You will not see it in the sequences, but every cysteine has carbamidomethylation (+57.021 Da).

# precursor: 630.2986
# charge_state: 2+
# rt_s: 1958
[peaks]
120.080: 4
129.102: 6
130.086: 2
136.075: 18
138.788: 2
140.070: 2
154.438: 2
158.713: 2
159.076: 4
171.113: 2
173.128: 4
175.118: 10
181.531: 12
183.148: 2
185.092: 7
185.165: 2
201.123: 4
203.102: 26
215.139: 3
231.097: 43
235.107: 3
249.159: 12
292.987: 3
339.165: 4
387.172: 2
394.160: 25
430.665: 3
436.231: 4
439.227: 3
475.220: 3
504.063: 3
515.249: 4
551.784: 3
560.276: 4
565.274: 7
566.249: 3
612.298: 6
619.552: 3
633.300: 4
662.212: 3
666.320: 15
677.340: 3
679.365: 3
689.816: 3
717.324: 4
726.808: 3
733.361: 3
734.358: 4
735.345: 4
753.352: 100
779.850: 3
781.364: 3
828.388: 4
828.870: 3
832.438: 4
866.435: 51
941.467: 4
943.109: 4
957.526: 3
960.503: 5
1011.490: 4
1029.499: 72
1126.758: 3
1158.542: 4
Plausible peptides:
- TEYISTEFNR | 0.99
Modifications: none; Elemental formula: C55H82N14O20; Share of listed intensity explained: 70%; Source protein: RNA polymerase II-associated factor 1 homolog (PAF1, Q8N7H5); Protein positions: 134-143; Species: Homo sapiens; Measured neutral mass: 1258.583 Da
Fragment assignments:
  120.080 F immonium
  136.075 Y immonium
  173.128 IS-CO internal
  175.118 y1
  201.123 IS internal
  203.102 a2
  231.097 b2
  394.160 b3
  436.231 y3
  515.249 y8²⁺
  565.274 y4
  666.320 y5
  735.345 y6-H2O
  753.352 y6
  866.435 y7
  1011.490 y8-H2O
  1029.499 y8
  1158.542 y9

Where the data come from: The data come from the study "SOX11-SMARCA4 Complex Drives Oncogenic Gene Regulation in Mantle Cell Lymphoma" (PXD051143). The sample was obtained from Homo sapiens. Sample details: strain: JVM2; material: nuclear protein extract; genotype: BioID2 only (control); treatment: doxycycline 0.1 ug/mL and biotin 50 uM; time: 24 h; extract: streptavidin pull-down of biotinylated proteins. Proteins were proteolysed with trypsin. Acquisition: HCD on Orbitrap Fusion Lumos.